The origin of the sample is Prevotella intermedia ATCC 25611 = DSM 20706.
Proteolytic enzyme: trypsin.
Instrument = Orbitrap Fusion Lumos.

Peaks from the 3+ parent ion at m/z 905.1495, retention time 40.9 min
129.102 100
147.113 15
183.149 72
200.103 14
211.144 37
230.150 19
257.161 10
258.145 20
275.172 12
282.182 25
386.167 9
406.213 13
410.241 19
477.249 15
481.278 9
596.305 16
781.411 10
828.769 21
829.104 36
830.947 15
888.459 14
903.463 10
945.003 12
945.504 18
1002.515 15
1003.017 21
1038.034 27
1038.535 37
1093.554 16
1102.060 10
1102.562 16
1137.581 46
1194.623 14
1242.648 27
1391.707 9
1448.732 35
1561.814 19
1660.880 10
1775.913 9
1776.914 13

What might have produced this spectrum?
TKPIAQADIDVLGGQFRPVTEAMQK
Reliability: almost certain

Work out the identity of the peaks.
129.102 = y(1)-18; 147.113 = y(1); 183.149 = PI-28 internal; 200.103 = AQ internal; 211.144 = PI internal; 230.150 = b(2); 257.161 = y(2)-18; 258.145 = y(2)-17; 275.172 = y(2); 282.182 = PIA internal; 386.167 = AQAD internal; 406.213 = y(3); 410.241 = PIAQ internal; 477.249 = y(4); 481.278 = PIAQA internal; 596.305 = PIAQAD internal; 781.411 = y(14)^2; 828.769 = y(23)^3; 829.104 = y(23)^3 13C; 830.947 = y(15)^2; 888.459 = y(16)^2; 903.463 = y(8); 945.003 = y(17)^2; 945.504 = y(17)^2 13C; 1002.515 = y(18)^2; 1003.017 = y(18)^2 13C; 1038.034 = y(19)^2; 1038.535 = y(19)^2 13C; 1093.554 = y(20)-17^2; 1102.060 = y(20)^2; 1102.562 = y(20)^2 13C; 1137.581 = y(21)^2; 1242.648 = y(23)^2; 1391.707 = y(12); 1448.732 = y(13); 1561.814 = y(14); 1660.880 = y(15); 1775.913 = y(16); 1776.914 = y(16) 13C